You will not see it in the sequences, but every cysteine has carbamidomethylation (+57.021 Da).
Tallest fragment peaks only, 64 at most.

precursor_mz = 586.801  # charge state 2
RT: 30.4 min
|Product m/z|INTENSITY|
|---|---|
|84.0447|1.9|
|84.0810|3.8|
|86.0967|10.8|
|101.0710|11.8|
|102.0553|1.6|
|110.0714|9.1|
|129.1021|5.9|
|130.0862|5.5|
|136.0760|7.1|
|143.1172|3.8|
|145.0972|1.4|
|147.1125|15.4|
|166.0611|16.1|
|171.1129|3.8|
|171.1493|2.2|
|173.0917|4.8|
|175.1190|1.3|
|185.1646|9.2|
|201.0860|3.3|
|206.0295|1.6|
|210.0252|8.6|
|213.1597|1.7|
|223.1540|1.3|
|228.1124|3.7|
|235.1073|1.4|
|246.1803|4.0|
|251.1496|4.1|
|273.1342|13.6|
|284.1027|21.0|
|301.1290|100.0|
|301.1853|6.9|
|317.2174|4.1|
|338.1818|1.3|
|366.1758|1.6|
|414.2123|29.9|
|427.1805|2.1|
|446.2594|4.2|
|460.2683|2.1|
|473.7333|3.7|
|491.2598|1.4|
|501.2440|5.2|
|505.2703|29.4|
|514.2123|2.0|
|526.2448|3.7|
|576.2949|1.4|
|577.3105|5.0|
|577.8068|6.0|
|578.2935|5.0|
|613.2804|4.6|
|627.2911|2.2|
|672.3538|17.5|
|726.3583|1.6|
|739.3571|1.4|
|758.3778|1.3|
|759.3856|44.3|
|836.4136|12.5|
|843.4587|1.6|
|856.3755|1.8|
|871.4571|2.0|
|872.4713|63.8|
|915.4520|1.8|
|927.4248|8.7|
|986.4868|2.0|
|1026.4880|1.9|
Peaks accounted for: 84.0447 -> imm(E-H2O); 84.0810 -> imm(K-NH3); 86.0967 -> imm(L/I); 102.0553 -> imm(E); 110.0714 -> imm(H); 129.1021 -> y1-H2O; 130.0862 -> y1-NH3; 136.0760 -> imm(Y); 143.1172 -> int AV-CO; 147.1125 -> y1; 171.1129 -> int AV; 173.0917 -> int EA-CO; 201.0860 -> int EA; 223.1540 -> int HI-CO; 246.1803 -> y2; 251.1496 -> int HI; 273.1342 -> a2; 301.1290 -> b2; 317.2174 -> y3; 338.1818 -> int HIS; 414.2123 -> b3; 427.1805 -> int PEEA; 446.2594 -> y4; 501.2440 -> b4; 505.2703 -> y9(2+); 672.3538 -> y6; 759.3856 -> y7; 856.3755 -> b7; 872.4713 -> y8; 927.4248 -> b8; 1026.4880 -> b9
ID: YHISPEEAVK (very high, 99%)
Mods: none
Monoisotopic mass: 1171.5873 Da
Bonds covered: 8 of 9
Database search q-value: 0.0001
From protein: Glutamate decarboxylase (gad, P73043)
Neutral mass: 1171.587 Da

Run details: The sample under study is from Synechocystis sp. PCC 6803 substr. GT-S. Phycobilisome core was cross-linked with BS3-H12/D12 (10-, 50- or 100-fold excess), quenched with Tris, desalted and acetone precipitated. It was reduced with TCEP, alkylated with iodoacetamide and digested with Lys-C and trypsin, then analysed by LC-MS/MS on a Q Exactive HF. Conditions of this sample: treatment: BS3 chemical cross-linking. Enzyme: trypsin. Instrument used: Q Exactive HF.